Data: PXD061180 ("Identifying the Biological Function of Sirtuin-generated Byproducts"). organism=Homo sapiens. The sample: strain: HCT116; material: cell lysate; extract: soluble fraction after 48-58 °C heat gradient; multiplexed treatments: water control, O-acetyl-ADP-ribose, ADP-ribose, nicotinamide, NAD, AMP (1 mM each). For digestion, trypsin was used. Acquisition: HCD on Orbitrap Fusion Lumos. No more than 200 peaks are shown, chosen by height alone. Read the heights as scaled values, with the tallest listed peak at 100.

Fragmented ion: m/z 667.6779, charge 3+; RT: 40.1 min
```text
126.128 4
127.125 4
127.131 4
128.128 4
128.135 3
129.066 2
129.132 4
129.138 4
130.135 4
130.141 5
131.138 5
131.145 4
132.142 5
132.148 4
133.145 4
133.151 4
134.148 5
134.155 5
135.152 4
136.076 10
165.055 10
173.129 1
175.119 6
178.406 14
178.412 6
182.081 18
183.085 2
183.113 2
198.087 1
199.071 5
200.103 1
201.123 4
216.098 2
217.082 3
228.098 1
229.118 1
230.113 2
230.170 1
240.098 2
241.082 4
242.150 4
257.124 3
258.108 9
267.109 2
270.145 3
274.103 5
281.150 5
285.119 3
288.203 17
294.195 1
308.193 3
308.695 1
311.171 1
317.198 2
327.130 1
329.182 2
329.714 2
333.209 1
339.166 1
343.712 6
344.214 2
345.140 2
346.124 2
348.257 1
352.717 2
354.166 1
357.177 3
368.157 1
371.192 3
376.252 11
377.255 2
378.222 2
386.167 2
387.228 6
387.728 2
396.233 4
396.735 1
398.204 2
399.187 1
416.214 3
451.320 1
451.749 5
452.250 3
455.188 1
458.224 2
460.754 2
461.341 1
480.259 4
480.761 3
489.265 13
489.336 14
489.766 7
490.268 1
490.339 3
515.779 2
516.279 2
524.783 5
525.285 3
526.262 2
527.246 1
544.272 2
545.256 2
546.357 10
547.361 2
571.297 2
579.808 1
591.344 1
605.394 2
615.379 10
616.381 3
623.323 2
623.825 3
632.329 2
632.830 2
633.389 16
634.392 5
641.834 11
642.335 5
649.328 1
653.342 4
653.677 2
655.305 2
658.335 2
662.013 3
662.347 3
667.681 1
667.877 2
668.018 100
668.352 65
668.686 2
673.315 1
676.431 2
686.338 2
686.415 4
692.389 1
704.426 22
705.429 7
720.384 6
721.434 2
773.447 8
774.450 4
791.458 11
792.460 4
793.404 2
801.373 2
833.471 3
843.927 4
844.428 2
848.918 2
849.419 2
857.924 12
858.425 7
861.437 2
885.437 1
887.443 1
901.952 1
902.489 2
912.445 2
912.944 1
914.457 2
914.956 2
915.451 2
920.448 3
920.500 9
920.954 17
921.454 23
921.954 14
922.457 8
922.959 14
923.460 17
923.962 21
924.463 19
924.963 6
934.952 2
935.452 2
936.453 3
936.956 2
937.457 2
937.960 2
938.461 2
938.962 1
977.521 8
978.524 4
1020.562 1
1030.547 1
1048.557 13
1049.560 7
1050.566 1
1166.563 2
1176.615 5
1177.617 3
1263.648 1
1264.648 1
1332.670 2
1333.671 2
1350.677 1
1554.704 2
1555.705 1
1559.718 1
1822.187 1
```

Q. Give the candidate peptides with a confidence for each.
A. [TMTpro]-AIGSASEGAQSSLQEVY
How sure: 99%

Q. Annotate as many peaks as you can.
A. {"182.08": "y1", "281.15": "y2", "376.25": "b1", "489.34": "b2", "546.36": "b3", "633.39": "b4", "704.43": "b5", "791.46": "b6", "920.50": "b7", "977.52": "b8", "1048.56": "b9", "1176.62": "b10", "1263.65": "b11", "1350.68": "b12", "615.38": "b4-H2O", "686.42": "b5-H2O", "773.45": "b6-H2O", "902.49": "b7-H2O", "1030.55": "b9-H2O", "1332.67": "b12-H2O", "348.26": "a1", "461.34": "a2", "605.39": "a4", "676.43": "a5", "1020.56": "a9", "198.09": "int. GSA-H2O", "216.10": "int. GSA", "240.10": "int. EGA-H2O", "257.12": "int. GAQ", "258.11": "int. EGA", "274.10": "int. SEG", "311.17": "int. SLQ-H2O", "329.18": "int. SLQ", "339.17": "int. QEV-H2O", "345.14": "int. ASEG", "357.18": "int. QEV", "371.19": "int. LQE", "386.17": "int. EGAQ", "416.21": "int. QSSL", "458.22": "int. SLQE", "136.08": "Y immonium", "126.13": "reporter", "127.13": "reporter", "127.13": "reporter", "128.13": "reporter", "128.14": "reporter", "129.13": "reporter", "129.14": "reporter", "130.14": "reporter", "130.14": "reporter", "131.14": "reporter", "131.15": "reporter", "132.14": "reporter", "132.15": "reporter", "133.15": "reporter", "133.15": "reporter", "134.15": "reporter", "134.16": "reporter", "135.15": "reporter", "183.09": "y1 13C", "377.26": "b1 13C", "490.34": "b2 13C", "547.36": "b3 13C", "616.38": "b4-H2O 13C", "634.39": "b4 13C", "705.43": "b5 13C", "774.45": "b6-H2O 13C", "792.46": "b6 13C", "978.52": "b8 13C", "1049.56": "b9 13C", "1050.57": "b9 13C2", "1177.62": "b10 13C", "1264.65": "b11 13C", "1333.67": "b12-H2O 13C"}

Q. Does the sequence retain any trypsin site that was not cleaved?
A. Missed sites: 0.

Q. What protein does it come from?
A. Proteasome subunit alpha type-5 (PSMA5, P28066), residues 169 to 185.

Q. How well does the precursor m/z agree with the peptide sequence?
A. Theoretical m/z 667.6747; mass error +4.8 ppm.

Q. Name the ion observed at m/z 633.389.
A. m/z: 633.389 | Ion: b4 | Description: the first 4 residues (AIGS), charge 1+